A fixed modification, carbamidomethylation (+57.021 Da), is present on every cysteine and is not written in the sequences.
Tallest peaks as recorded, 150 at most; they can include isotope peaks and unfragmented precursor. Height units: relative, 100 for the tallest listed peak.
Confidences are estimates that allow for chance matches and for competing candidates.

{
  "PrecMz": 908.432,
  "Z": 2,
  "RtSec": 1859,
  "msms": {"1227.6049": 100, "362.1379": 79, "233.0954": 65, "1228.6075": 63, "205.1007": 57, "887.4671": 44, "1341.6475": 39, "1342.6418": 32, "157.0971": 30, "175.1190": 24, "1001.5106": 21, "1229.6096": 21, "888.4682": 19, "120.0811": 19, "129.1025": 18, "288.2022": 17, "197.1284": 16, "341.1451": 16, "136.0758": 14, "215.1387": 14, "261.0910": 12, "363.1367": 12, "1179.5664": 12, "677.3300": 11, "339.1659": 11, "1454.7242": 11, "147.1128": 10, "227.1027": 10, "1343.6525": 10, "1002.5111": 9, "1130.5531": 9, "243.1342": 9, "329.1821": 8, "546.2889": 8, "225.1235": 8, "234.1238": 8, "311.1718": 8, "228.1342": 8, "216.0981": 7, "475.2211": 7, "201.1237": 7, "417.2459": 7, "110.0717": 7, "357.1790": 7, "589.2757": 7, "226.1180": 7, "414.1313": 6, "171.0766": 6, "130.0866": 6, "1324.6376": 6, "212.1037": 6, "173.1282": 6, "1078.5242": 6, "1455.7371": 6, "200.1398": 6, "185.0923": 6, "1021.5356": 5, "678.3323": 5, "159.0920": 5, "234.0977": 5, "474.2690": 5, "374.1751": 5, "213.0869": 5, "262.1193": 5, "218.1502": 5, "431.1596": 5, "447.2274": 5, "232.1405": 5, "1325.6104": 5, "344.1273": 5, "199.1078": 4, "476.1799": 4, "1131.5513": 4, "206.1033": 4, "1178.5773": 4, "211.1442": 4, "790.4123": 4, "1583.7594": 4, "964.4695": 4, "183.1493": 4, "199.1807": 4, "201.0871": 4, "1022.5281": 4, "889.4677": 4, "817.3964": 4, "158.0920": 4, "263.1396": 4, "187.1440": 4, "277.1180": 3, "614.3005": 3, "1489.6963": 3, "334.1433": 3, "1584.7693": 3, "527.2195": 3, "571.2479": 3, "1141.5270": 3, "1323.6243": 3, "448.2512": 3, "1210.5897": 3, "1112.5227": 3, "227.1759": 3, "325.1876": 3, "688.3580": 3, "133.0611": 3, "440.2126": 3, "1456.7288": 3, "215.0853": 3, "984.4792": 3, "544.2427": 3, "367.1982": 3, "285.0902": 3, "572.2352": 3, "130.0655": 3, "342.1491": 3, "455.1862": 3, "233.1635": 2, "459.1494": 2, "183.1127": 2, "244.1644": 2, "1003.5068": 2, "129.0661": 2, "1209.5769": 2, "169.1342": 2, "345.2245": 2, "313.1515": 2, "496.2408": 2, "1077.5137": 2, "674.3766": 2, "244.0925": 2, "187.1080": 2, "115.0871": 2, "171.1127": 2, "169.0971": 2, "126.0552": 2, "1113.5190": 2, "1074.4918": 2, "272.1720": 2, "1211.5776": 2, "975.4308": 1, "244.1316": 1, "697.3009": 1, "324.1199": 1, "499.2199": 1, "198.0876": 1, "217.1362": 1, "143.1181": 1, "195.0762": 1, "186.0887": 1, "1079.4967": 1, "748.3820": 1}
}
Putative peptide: unknown

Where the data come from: Cleaved with trypsin. Source instrument: Q Exactive.